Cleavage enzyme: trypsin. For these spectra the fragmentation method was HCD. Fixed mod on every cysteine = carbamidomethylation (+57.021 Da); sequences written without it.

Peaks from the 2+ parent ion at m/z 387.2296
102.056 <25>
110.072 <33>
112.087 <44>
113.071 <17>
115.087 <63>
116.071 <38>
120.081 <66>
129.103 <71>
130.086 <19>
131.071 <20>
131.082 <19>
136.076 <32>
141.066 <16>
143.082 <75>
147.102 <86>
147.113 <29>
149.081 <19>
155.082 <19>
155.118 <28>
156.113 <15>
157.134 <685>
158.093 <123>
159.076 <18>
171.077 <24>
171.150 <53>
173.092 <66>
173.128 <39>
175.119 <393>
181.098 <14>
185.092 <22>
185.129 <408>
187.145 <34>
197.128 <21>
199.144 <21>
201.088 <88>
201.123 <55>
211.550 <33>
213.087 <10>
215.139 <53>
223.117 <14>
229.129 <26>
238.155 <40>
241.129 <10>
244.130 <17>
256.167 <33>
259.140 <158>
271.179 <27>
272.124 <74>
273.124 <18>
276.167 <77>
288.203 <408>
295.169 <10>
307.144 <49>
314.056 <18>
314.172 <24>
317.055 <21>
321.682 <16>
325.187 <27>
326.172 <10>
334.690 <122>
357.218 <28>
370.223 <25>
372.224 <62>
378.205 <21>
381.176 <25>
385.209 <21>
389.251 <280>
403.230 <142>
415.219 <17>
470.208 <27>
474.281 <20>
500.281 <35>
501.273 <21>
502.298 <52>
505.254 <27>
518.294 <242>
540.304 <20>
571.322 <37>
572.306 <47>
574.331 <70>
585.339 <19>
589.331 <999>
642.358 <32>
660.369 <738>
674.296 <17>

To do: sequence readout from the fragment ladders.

The precursor m/z of 387.2296 at charge 2+ translates to a neutral mass of 772.445 Da.

y series, reading in from the C-terminus, initial value water plus a proton (19.018):
y1 175.119: +156.101 = R
y2 276.167: +101.048 = T
y3 389.251: +113.084 = L/I
y4 518.294: +129.043 = E
y5 589.331: +71.037 = A
y6 660.369: +71.038 = A
Last y ion to whole peptide (MH+): 113.08 = L/I

From the N-terminus, the b series, with one proton (1.007) as its origin:
b2 185.129: +184.122 = a gap (could be A + L/I, in either order)
b3 256.167: +71.038 = A
b4 385.209: +129.042 = E
Final b -> MH+ less water: 370.23 = a gap of unknown composition

Peptide: LAAEITR | calculated mass: 772.444 Da. The steps do not tell L from I, so the letters chosen there are not shown by the ladders.

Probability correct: 0.99
Peak labels: 102.056 [imm E], 112.087 [imm R-NH3], 115.087 [AA-CO internal], 143.082 [AA internal], 157.134 [a2], 158.093 [y1-NH3], 173.092 [AE-CO internal], 175.119 [y1], 185.129 [b2], 187.145 [IT-CO internal], 197.128 [IT-H2O internal], 201.088 [AE internal], 215.139 [IT internal], 238.155 [b3-H2O], 256.167 [b3], 259.140 [y2-NH3], 272.124 [AAE internal], 276.167 [y2], 295.169 [y5 2+], 314.172 [AEI internal], 321.682 [y6-H2O 2+], 372.224 [y3-NH3], 385.209 [b4], 389.251 [y3], 415.219 [AEIT internal], 500.281 [y4-H2O], 501.273 [y4-NH3], 518.294 [y4], 571.322 [y5-H2O], 572.306 [y5-NH3], 589.331 [y5], 642.358 [y6-H2O], 660.369 [y6]